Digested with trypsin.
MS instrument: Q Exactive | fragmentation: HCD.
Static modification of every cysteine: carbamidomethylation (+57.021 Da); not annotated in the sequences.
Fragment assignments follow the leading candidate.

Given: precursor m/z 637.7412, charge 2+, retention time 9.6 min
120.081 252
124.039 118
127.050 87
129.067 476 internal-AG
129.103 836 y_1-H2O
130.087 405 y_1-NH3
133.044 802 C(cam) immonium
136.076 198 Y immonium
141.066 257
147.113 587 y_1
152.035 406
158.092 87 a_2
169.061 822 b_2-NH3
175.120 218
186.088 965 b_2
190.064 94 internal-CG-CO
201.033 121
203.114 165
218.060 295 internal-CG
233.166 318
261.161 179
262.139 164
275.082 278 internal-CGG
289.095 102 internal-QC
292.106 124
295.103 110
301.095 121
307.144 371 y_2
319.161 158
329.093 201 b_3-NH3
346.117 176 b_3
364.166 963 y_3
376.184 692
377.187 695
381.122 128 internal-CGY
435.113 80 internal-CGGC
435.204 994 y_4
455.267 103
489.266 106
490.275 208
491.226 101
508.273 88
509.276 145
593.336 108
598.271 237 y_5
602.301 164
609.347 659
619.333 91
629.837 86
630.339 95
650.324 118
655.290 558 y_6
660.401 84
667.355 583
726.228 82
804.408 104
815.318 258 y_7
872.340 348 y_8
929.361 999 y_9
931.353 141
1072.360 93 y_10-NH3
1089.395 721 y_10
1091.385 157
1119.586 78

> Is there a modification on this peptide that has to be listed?
Nope.

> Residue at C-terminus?
Lysine, written K.

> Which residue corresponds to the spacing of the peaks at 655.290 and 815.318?
The gap equals 160.028 and corresponds to cysteine (C) with carbamidomethylation, which has a residue mass of 160.031.

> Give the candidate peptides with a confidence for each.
{"GQCGGCGYAGCK": 0.99}

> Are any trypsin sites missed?
No missed cleavages.